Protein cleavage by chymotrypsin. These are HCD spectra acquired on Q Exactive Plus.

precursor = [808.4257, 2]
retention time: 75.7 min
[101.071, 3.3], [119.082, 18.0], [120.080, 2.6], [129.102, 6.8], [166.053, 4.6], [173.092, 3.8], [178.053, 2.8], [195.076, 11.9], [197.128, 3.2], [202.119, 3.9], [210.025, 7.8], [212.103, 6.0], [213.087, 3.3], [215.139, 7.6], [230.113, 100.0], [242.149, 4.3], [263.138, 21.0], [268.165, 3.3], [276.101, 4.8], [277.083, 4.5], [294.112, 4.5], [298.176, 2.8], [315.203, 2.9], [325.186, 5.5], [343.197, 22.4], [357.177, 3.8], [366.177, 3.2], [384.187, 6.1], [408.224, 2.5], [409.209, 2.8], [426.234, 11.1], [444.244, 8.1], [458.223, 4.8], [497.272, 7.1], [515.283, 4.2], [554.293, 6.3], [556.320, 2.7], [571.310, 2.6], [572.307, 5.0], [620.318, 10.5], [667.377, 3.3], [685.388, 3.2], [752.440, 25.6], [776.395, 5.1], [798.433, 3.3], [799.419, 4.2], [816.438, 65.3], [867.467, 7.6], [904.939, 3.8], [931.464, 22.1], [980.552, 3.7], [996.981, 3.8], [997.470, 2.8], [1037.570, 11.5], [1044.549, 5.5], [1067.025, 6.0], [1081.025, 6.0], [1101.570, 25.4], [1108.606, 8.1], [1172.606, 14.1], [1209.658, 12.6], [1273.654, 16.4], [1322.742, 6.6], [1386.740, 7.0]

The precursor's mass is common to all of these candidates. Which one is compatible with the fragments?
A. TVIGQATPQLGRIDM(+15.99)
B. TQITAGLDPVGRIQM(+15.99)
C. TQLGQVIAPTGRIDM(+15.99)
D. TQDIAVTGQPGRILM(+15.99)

B

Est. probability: 0.99
Ions assigned:
166.053 y1
294.112 y2
620.318 y5
816.438 y7
931.464 y8
1044.549 y9
1101.570 y10
1172.606 y11
1273.654 y12
1386.740 y13
230.113 b2
343.197 b3
444.244 b4
515.283 b5
572.307 b6
685.388 b7
1209.658 b12
1322.742 b13
276.101 y2-H2O
277.083 y2-NH3
556.320 y5-CH4SO
752.440 y7-CH4SO
867.467 y8-CH4SO
980.552 y9-CH4SO
1037.570 y10-CH4SO
1108.606 y11-CH4SO
212.103 b2-H2O
213.087 b2-NH3
325.186 b3-H2O
426.234 b4-H2O
497.272 b5-H2O
554.293 b6-H2O
667.377 b7-H2O
202.119 a2
315.203 a3
799.419 prec-H2O++
173.092 int(TA)
197.128 int(PV)
215.139 int(IT)
242.149 int(QI)
357.177 int(AGLD)
101.071 Imm-Q